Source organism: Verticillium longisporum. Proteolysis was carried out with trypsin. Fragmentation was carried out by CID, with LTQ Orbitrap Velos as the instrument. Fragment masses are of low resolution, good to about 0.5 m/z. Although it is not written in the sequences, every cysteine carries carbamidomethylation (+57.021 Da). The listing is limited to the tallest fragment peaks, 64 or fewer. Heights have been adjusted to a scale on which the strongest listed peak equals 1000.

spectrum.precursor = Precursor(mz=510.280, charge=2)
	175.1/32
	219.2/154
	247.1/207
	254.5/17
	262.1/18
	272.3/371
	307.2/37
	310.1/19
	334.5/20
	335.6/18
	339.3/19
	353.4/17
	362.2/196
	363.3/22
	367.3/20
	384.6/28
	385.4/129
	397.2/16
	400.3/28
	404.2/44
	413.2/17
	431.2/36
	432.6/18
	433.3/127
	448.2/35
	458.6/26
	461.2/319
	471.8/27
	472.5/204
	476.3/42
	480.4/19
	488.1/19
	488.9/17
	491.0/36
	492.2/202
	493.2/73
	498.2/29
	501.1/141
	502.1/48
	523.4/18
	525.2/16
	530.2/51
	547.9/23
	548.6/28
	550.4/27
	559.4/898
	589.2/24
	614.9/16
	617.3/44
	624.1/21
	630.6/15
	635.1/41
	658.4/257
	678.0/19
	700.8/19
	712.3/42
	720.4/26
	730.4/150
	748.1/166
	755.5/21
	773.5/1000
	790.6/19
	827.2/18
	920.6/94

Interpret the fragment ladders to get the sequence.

The 2+ precursor ion, m/z 510.280, has neutral mass 1018.545 Da.

y series, read from the C-terminus, beginning at water plus a proton (19.018):
y1 175.1: +156.1 = R
y2 272.3: +97.2 = P
y3 385.4: +113.1 = L/I
y4 472.5: +87.1 = S
y5 559.4: +86.9 = S
y6 658.4: +99.0 = V
y7 773.5: +115.1 = D
y8 920.6: +147.1 = F
Between the last y ion and the whole peptide (MH+): 99.0 = V

The b series goes from the N-terminus, and its starting value is a proton (1.007):
b2 247.1: +246.1 = a gap, perhaps D + M, or F + V, or M(+15.99) + V
b3 362.2: +115.1 = D
b4 461.2: +99.0 = V
b6 635.1: +173.9 = a mass that would fit S + S
Taking water and the last b ion from MH+ leaves 366.4 = a gap (residues unknown)

The matched peptide reads VFDVSSIPR and has a calculated mass of 1018.545 Da. The mass differences alone cannot distinguish L from I.

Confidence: 0.99
Annotated peaks:
* 175.1 = y1
* 272.3 = y2
* 385.4 = y3
* 472.5 = y4
* 559.4 = y5
* 658.4 = y6
* 773.5 = y7
* 920.6 = y8
* 247.1 = b2
* 362.2 = b3
* 461.2 = b4
* 635.1 = b6
* 367.3 = y3-H2O
* 755.5 = y7-H2O
* 530.2 = b5-H2O
* 617.3 = b6-H2O
* 730.4 = b7-H2O
* 219.2 = a2
* 433.3 = a4
* 720.4 = a7
* 501.1 = p-H2O++
* 363.3 = b3 isotope